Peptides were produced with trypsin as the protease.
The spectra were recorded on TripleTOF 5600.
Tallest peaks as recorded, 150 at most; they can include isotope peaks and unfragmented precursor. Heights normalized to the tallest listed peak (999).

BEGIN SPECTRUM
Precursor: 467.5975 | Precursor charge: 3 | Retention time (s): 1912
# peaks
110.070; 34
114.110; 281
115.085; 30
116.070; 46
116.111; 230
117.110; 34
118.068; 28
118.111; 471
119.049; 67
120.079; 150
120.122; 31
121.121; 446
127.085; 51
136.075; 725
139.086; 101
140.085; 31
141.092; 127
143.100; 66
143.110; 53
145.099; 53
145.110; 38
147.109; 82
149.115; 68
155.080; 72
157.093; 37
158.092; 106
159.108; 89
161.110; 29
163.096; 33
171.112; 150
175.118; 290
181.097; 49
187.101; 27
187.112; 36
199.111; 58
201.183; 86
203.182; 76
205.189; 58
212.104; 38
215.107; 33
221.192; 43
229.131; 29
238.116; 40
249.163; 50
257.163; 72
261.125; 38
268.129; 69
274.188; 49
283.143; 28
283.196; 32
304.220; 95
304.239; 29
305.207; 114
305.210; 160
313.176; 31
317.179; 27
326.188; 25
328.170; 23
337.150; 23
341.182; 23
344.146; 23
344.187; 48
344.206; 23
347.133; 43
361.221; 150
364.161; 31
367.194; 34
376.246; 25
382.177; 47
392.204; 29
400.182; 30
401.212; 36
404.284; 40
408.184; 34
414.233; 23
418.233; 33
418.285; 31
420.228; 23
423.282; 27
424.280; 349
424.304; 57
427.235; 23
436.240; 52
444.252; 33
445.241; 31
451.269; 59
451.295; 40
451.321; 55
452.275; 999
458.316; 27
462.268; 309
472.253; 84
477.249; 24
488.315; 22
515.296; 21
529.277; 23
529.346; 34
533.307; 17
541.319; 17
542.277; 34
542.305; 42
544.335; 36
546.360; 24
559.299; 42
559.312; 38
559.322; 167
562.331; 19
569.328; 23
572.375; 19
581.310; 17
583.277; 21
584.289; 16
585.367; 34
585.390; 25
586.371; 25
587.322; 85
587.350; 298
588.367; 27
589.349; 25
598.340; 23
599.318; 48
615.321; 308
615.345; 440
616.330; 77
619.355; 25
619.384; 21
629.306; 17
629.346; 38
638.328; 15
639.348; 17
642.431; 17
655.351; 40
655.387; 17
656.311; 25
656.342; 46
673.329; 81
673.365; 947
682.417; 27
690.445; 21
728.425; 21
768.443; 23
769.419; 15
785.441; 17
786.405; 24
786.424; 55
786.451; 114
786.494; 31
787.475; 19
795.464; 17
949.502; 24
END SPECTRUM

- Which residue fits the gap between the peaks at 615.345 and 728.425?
  Taking the difference yields 113.080, in agreement with leucine or isoleucine (L/I), residue mass 113.084.

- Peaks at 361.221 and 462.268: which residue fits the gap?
  The difference is 101.047, which corresponds to threonine (T), residue mass 101.048.

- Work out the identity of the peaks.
  y1 +R (175.118); y2 +V (274.188); y3 +S (361.221); y4 +T (462.268); y5 +P (559.322); y7 +GG (673.365); y8 +L (786.451); y9 +Y (949.502); b2 +(itraq8)-FY (615.345); b3 +L (728.425); y1-NH3 (158.092); y2-NH3 (257.163); y4-H2O (444.252); y4-NH3 (445.241); y6-H2O (598.340); y6-NH3 (599.318); y7-H2O (655.351); y7-NH3 (656.342); y8-H2O (768.443); y8-NH3 (769.419); a2 (587.350); int GP (155.080); int LG (171.112); int GGP (212.104); immonium Y (136.075); reporter (114.110); reporter (116.111); reporter (117.110); reporter (118.111); reporter (120.122); reporter (121.121)

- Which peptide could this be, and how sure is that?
  - (itraq8)-FYLGGPTSVR	confident, 99%

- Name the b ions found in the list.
  b2 and b3.

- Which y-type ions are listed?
  y1, y2, y3, y4, y5, y7, y8 and y9.